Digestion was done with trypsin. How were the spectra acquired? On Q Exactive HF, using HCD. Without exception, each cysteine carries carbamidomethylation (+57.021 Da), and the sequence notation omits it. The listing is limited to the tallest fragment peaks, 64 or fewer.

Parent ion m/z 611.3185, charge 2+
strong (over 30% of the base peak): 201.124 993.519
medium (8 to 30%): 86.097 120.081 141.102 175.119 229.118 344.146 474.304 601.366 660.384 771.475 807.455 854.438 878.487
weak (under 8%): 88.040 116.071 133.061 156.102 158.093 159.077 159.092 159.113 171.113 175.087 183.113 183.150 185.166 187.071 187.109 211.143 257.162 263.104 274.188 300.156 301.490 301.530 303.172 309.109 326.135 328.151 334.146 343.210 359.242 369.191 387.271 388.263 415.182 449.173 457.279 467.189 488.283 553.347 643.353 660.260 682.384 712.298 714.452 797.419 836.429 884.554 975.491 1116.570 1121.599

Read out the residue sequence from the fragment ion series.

The precursor sits at m/z 611.3185 with charge 2+, so the neutral mass is 1220.622 Da.

y-ion series, C-terminus onward, starting at 19.018 (water plus a proton):
y1 175.119: +156.101 = R
y2 274.188: +99.069 = V
y3 387.271: +113.083 = L/I
y4 474.304: +87.033 = S
y5 660.384: +186.080 = W
y6 807.455: +147.071 = F
y7 878.487: +71.032 = A
y8 993.519: +115.032 = D
What remains between the final y ion and the whole peptide (MH+)? 228.11 = a gap that may be D + L/I, or E + V, or M + P (this step gives no order)

We read the b series from the N-terminus, starting from a proton (1.007):
b2 229.118: +228.111 = a gap that may be D + L/I, or E + V, or M + P (this step gives no order)
b3 344.146: +115.028 = D
b4 415.182: +71.036 = A

Sequence with mass gaps: [228.111]DAFWSLVR. Leu and Ile weigh the same, so both are written L.

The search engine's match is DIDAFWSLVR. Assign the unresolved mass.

DI weighs 228.111, for the gap of 228.111.
Total: 1220.619 Da calculated, 1220.622 Da from the precursor.

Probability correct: 99%
Identified fragments: 175.119 [y1], 274.188 [y2], 387.271 [y3], 474.304 [y4], 660.384 [y5], 807.455 [y6], 878.487 [y7], 993.519 [y8], 229.118 [b2], 344.146 [b3], 415.182 [b4], 158.093 [y1-17], 257.162 [y2-17], 457.279 [y4-17], 643.353 [y5-17], 326.135 [b3-18], 88.040 [a1], 201.124 [a2], 159.077 [DA-28 internal], 187.071 [DA internal], 300.156 [IDA internal], 86.097 [Imm-L/I], 120.081 [Imm-F], 159.092 [Imm-W]